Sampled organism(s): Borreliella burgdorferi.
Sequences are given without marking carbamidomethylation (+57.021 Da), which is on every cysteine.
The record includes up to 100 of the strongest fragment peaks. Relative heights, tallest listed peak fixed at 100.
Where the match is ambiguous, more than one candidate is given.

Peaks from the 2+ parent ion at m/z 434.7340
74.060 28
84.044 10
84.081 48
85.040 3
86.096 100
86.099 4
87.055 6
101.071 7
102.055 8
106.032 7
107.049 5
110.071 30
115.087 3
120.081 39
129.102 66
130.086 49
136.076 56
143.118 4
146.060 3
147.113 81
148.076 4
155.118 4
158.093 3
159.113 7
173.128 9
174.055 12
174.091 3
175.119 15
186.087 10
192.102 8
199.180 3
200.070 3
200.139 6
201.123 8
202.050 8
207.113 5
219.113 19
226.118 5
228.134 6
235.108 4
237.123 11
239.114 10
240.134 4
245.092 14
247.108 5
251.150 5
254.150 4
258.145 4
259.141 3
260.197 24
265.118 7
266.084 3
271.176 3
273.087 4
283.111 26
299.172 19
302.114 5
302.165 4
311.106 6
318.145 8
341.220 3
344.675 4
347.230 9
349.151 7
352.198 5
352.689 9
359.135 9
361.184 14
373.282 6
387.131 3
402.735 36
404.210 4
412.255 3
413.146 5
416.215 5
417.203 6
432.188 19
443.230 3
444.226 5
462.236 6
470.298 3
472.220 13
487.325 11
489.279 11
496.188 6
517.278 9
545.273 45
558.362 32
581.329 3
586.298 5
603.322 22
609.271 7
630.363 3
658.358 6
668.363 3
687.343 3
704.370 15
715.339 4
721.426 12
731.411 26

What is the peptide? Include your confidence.
M[+15.9949]YANLIK
Confidence: very strong, 99%

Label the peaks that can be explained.
- 147.113: y1
- 260.197: y2
- 373.282: y3
- 487.325: y4
- 558.362: y5
- 721.426: y6
- 311.106: b2
- 496.188: b4
- 609.271: b5
- 129.102: y1-H2O
- 130.086: y1-NH3
- 470.298: y4-NH3
- 247.108: b2-CH4SO
- 318.145: b3-CH4SO
- 432.188: b4-CH4SO
- 545.273: b5-CH4SO
- 658.358: b6-CH4SO
- 283.111: a2
- 402.735: precursor-CH4SO 2+
- 299.172: internal ANL
- 341.220: internal NLI
- 349.151: internal YAN
- 412.255: internal ANLI
- 462.236: internal YANL
- 84.081: imm. K-NH3
- 86.096: imm. L/I
- 87.055: imm. N
- 136.076: imm. Y